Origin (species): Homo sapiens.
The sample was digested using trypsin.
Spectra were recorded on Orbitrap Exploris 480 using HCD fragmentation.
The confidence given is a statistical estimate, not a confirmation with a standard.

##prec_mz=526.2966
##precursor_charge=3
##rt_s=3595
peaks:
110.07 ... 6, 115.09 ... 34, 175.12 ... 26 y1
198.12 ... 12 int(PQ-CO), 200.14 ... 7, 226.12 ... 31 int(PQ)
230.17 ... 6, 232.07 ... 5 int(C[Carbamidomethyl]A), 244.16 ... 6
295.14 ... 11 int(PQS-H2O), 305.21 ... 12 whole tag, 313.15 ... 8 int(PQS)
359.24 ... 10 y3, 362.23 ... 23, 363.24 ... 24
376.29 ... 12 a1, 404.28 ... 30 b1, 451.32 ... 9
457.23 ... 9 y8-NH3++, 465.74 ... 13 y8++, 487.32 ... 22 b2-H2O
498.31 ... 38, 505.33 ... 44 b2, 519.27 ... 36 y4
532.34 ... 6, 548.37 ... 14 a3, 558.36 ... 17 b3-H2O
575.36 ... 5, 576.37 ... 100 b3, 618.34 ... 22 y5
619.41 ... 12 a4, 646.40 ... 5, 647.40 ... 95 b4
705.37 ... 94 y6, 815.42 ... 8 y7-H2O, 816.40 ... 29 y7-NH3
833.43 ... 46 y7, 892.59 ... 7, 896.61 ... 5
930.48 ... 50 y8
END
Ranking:
  [TMTpro]-VTAAPQSVC[Carbamidomethyl]ALR (0.99)
From protein: Alpha-2-macroglobulin (A2M, P01023); Protein positions: 587-598; Organism: Homo sapiens; Order not fixed by the main ion series: A10-L11